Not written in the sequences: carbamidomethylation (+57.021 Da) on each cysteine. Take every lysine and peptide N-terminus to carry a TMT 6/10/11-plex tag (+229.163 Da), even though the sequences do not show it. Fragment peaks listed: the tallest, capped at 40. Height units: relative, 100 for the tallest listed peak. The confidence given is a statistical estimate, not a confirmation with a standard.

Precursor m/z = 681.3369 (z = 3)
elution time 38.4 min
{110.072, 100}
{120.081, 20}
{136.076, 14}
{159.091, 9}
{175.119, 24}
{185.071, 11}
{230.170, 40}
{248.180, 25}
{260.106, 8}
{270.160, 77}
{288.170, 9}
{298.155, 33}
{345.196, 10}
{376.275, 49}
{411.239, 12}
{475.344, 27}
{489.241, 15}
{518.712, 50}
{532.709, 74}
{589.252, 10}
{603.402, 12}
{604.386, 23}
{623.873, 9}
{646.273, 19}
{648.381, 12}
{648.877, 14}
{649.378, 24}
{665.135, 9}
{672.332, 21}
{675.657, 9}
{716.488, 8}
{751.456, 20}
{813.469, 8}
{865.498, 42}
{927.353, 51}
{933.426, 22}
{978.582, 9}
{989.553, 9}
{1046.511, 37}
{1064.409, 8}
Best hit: DCCFDHINFEVK (confident)
PTMs: only the fixed ones; Neutral mass: 2040.989 Da; Residues the ladder does not order: C2-D5
Annotated peaks: y1 +K (376.275) | y2 +V (475.344) | y3 +E (604.386) | y4 +F (751.456) | y5 +N (865.498) | y6 +I (978.582) | b1 +D (345.196) | b5 (927.353) | b6 +H (1064.409) | b6²⁺ (532.709) | b7²⁺ +I (589.252) | b8²⁺ +N (646.273) | p-NH3³⁺ (675.657) | imm H (110.072) | imm F (120.081) | tag ion (230.170)

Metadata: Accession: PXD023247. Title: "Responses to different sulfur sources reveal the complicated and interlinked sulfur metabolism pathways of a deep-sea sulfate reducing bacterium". Material from Oceanidesulfovibrio marinus was analysed. Conditions of this sample: run type: fraction series; strain: CS1; material: cells. The peptides result from digestion with trypsin. Fragmentation: HCD; instrument: Q Exactive Plus.